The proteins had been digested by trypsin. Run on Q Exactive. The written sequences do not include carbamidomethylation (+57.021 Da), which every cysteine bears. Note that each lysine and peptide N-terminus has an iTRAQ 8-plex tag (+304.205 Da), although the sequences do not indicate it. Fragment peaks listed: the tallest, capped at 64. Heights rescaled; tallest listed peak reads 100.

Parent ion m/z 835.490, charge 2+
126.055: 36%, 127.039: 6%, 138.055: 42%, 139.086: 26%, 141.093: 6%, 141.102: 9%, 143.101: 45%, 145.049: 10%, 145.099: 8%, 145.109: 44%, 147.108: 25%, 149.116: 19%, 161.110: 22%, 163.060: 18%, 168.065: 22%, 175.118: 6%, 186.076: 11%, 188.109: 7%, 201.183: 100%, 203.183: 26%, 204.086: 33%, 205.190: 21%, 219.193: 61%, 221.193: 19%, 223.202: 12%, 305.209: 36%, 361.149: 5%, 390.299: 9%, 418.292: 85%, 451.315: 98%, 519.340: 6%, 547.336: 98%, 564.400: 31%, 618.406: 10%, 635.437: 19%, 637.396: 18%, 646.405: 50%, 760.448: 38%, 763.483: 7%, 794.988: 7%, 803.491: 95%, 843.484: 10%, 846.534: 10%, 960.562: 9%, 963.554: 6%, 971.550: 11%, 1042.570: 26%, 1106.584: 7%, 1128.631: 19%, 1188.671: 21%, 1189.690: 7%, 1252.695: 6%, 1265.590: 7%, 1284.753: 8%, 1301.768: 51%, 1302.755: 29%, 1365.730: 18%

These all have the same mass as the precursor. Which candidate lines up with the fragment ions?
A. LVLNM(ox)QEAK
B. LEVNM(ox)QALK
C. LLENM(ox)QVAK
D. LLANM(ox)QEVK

LEVNM(ox)QALK, labeled B. Matched ions (b and y): 3 for A, 10 for B, 3 for C and 3 for D.

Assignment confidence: 99%
Ion assignments:
- y1, 451.315
- y2, 564.400
- y3, 635.437
- y4, 763.483
- y8, 1252.695
- b1, 418.292
- b2, 547.336
- b3, 646.405
- b4, 760.448
- b7, 1106.584
- y5-64, 846.534
- b5-64, 843.484
- a1, 390.299
- a2, 519.340
- a3, 618.406
- precursor-64^2, 803.491
- tag ion, 305.209